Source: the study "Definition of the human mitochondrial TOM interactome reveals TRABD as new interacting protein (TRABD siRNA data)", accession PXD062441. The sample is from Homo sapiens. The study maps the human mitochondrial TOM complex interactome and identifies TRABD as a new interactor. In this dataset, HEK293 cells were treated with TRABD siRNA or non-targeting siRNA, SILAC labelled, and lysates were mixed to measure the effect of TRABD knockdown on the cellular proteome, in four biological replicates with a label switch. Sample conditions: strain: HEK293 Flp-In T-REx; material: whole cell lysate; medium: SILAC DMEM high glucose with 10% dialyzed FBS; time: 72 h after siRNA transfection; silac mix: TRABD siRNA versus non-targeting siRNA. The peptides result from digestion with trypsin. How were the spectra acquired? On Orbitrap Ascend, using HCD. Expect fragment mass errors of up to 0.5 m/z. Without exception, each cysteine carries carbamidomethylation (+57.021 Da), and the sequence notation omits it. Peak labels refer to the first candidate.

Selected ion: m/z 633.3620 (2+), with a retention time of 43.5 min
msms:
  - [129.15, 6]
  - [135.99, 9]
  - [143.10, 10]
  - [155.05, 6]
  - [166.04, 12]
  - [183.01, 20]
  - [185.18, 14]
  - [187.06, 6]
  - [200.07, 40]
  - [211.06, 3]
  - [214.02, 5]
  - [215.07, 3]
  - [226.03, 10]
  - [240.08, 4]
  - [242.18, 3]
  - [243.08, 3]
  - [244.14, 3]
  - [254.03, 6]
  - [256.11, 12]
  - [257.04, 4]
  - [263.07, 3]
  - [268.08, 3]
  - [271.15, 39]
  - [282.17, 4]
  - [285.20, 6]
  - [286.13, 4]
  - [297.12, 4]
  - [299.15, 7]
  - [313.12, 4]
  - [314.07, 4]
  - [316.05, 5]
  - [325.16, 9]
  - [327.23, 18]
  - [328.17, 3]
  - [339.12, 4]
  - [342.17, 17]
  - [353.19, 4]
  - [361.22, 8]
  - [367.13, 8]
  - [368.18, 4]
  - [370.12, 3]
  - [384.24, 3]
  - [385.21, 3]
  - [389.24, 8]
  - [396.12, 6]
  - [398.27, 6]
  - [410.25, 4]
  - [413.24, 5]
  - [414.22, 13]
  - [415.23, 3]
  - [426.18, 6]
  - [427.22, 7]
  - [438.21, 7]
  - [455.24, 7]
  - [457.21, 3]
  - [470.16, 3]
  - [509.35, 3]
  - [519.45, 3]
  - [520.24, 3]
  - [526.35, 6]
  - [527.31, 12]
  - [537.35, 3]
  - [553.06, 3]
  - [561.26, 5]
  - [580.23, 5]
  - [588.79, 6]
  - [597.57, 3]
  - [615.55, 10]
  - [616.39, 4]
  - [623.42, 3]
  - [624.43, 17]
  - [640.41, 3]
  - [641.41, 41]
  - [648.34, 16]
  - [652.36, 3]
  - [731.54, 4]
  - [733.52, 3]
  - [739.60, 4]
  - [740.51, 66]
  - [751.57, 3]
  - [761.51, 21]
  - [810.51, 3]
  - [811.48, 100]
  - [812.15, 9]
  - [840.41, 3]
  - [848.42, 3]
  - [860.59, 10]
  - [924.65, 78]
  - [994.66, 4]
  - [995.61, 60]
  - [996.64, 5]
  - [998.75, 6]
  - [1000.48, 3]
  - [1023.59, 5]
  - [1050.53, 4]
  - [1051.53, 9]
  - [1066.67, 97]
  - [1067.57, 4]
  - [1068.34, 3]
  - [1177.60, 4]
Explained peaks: 811.48 = y_8, 1066.67 = y_11, 924.65 = y_9, 740.51 = y_7, 995.61 = y_10, 641.41 = y_6, 200.07 = b_2, 271.15 = b_3, 183.01 = b_2-NH3, 327.23 = y_3, 624.43 = precursor-H2O++, 342.17 = b_4, 185.18 = y_1, 414.22 = y_4, 527.31 = y_5, 256.11 = y_2, 325.16 = b_4-NH3, 427.22 = a_5, 438.21 = b_5-NH3, 455.24 = b_5, 254.03 = b_3-NH3, 526.35 = b_6, 996.64 = y_10 iso1, 1067.57 = y_11 iso1, 623.42 = y_6-H2O, 415.23 = y_4 iso1
Interpretation: AQAALAVNISAAR[Label:13C(6)15N(4)], confident
PTMs: a heavy SILAC label on R13
Chemical formula: C47[13C]6H94N14[15N]4O17
Mass error: -2.6 ppm
Bonds covered: 11 of 12
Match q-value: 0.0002
Taxon: Homo sapiens
Observed mass: 1264.709 Da
Order not shown by the fragments: A1-Q2